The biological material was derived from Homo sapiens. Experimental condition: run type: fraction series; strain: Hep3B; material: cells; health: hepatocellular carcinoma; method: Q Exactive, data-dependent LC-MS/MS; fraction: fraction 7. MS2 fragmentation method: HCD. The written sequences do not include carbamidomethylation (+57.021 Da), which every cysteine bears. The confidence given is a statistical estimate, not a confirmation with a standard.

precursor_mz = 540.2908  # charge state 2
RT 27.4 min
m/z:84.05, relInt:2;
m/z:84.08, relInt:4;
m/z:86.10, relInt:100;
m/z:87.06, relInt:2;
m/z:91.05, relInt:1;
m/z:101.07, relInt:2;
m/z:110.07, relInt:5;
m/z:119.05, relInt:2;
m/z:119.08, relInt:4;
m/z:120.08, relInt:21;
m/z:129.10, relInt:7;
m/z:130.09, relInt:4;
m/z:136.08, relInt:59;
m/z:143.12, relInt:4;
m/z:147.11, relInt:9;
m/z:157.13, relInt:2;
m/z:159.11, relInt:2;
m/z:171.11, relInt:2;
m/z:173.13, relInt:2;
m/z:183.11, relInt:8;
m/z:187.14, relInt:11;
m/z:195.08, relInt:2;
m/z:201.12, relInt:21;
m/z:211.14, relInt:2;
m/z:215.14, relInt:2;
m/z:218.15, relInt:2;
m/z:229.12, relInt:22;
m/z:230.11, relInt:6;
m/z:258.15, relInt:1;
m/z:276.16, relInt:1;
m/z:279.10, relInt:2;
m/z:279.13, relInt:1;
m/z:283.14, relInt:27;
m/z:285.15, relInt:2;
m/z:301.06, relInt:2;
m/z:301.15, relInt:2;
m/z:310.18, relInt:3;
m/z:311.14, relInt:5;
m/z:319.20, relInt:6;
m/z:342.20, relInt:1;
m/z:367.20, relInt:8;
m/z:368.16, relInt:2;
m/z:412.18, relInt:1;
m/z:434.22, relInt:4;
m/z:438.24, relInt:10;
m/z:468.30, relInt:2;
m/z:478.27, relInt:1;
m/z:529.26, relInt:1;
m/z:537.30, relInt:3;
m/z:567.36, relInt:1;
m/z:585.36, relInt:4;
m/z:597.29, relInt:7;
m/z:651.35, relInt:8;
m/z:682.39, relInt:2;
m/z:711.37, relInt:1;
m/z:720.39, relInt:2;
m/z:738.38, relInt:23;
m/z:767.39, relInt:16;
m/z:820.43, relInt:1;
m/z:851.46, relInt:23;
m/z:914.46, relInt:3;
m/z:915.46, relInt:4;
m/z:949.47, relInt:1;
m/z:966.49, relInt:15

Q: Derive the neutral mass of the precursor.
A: The m/z less the proton mass (1.00728), all multiplied by 2, is 1078.567 Da.

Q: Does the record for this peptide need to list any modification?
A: No, none to report.

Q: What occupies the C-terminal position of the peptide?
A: It is lysine (K).

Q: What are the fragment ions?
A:
ion	m/z
immonium K-NH3	84.08
immonium L/I	86.10
immonium N	87.06
y1-H2O	129.10
y1-NH3	130.09
immonium Y	136.08
int. VA-CO	143.12
y1	147.11
int. VA	171.11
a2	201.12
b2	229.12
int. NVA	285.15
y2	310.18
b3	342.20
y3	367.20
y4	438.24
y5	537.30
y6	651.35
y7	738.38
y8	851.46
b9-H2O	915.46
y9-NH3	949.47
y9	966.49

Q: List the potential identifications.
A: LDLSNVAGYK
Reliability: almost certain
Not ruled out: n/a
Probably mixed in: YFGIYDTAK (2+), giving y2 218.15, b2 311.14, y3 319.20, b3 368.16, y4 434.22, y5 597.29, y7 767.39, y8 914.46